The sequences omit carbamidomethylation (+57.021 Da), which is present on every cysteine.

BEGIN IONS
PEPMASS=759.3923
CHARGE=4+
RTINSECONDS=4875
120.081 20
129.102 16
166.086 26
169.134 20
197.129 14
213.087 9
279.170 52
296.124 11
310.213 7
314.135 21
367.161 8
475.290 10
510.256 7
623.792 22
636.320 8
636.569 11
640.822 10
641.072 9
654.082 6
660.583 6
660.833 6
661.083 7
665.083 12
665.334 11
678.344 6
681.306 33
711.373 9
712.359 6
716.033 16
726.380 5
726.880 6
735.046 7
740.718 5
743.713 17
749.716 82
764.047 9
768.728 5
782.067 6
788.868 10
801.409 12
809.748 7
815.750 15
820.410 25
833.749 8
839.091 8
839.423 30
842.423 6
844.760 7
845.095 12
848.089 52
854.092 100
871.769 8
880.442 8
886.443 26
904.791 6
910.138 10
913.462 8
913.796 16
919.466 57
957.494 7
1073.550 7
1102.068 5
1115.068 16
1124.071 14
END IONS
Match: DSRGSNVARTSDDSKKLSQITPDTPVLF
Chance of being right: 0.90
Mods: none
Calculated monoisotopic mass: 3033.5367 Da
Intensity explained: 60%
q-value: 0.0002
Protein's organism: Trichoplusia ni
Measured neutral mass: 3033.540 Da
Peak identities:
166.09 y1
279.17 y2
475.29 y4
623.79 b12 2+
681.31 b13 2+
788.87 b15 2+
678.34 b19 3+
1073.55 b20 2+
716.03 b20 3+
1124.07 b21 2+
749.72 b21 3+
782.07 b22 3+
820.41 b23 3+
854.09 b24 3+
886.44 b25 3+
919.47 b26 3+
1115.07 b21-H2O 2+
169.13 internal-PV-CO
197.13 internal-PV
213.09 internal-PD
296.12 internal-TPD-H2O
310.21 internal-PVL
314.14 internal-TPD
510.26 internal-PDTPV
120.08 Imm-F

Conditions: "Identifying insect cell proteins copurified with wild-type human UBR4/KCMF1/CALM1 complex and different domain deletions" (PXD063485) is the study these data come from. Species: Trichoplusia ni. Conditions of this sample: strain: High Five cells; material: purified recombinant human UBR4/KCMF1/CALM1 complex with copurified insect proteins; extract: HisTrap affinity and size-exclusion purification. The protein sample was treated with Asp-N for digestion. Instrument and fragmentation method: Orbitrap Exploris 480, HCD.